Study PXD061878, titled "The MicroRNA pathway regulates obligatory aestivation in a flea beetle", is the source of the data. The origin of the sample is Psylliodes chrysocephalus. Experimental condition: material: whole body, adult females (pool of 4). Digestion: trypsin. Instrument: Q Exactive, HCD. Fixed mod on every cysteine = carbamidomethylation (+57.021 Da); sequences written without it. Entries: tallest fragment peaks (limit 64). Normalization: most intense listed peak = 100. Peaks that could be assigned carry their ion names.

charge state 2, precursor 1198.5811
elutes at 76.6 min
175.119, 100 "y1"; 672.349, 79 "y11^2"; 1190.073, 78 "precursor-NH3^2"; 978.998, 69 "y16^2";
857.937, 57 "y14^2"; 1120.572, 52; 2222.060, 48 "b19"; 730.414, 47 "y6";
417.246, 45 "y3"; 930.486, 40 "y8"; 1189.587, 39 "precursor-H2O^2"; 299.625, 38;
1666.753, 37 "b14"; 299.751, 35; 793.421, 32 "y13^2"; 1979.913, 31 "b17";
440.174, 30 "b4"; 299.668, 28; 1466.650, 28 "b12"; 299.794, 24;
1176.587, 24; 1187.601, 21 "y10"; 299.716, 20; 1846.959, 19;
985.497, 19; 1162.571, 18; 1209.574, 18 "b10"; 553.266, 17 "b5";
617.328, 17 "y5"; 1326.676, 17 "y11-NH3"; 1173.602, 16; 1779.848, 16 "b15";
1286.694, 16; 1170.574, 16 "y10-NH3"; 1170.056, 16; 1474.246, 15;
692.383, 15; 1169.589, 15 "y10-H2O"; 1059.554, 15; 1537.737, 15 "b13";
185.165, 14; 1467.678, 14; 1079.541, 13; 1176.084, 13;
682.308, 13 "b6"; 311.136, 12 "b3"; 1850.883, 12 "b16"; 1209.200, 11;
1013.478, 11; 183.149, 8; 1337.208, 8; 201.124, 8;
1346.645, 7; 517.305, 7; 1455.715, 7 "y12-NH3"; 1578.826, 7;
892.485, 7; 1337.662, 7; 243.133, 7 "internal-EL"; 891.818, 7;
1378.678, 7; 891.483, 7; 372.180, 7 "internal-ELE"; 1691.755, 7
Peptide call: [-17.0265]-QQAELEELERQEAELAELER [0.99]
Formula: C100H162N28O40
Calculated monoisotopic mass: 2395.1503 Da
Intensity explained: 64%
Cleavages seen: 14 of 19
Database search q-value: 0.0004
From protein: Uncharacterized protein (PSYICH_LOCUS8518, A0A9P0GG61)
Position in protein: 766-785
Organism: Psylliodes chrysocephalus
Measured neutral mass: 2395.148 Da